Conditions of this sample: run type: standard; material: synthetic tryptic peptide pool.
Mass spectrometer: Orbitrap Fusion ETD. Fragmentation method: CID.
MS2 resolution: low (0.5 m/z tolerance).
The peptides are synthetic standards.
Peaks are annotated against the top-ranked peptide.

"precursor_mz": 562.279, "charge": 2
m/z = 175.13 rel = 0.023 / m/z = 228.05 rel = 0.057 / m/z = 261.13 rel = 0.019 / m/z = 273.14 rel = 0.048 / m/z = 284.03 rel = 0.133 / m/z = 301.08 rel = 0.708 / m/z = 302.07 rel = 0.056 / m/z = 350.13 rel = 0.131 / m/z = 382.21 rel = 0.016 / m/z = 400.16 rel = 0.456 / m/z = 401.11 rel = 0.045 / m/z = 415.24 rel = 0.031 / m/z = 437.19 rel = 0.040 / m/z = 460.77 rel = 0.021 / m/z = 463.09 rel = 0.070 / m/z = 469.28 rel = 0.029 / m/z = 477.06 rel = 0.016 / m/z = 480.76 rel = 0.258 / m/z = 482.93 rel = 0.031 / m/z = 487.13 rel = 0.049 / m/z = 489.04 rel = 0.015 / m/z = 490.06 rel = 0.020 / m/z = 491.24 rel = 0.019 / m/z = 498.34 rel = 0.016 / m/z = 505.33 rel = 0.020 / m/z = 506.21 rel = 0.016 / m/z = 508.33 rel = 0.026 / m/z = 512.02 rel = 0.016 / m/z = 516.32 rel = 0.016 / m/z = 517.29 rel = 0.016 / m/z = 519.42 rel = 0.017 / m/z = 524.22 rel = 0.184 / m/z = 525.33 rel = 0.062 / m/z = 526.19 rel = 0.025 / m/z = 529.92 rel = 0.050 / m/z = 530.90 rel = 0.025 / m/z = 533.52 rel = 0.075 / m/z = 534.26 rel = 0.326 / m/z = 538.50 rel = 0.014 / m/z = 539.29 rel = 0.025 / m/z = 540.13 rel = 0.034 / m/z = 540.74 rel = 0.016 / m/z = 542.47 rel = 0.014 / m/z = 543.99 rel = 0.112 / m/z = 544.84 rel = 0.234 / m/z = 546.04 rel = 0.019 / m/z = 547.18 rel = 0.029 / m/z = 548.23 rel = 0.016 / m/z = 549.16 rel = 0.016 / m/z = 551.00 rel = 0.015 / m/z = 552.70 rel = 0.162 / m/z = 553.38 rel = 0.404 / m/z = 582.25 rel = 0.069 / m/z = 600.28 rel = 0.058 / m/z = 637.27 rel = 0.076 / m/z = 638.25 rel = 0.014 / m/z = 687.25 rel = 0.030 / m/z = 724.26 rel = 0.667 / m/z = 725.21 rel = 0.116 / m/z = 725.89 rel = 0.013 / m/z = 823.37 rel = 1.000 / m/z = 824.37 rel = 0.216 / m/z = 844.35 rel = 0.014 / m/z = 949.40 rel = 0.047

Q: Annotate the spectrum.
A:
y1 +R	175.13
y3 +FD	437.19
y4 +S	524.22
y5 +I	637.27
y6 +S	724.26
y7 +V	823.37
y8++ +H	480.76
b2 +YH	301.08
b3 +V	400.16
b4 +S	487.13
b5 +I	600.28
b6 +S	687.25
b8 +FD	949.40
b2-NH3	284.03
b4-H2O	469.28
b5-H2O	582.25
precursor-H2O++	553.38
b3 isotope	401.11
y4 isotope	525.33
y5 isotope	638.25
y6 isotope	725.21
y7 isotope	824.37

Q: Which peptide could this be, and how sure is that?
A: YHVSISFDR - 0.99

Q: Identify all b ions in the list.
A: b2, b3, b4, b5, b6 and b8.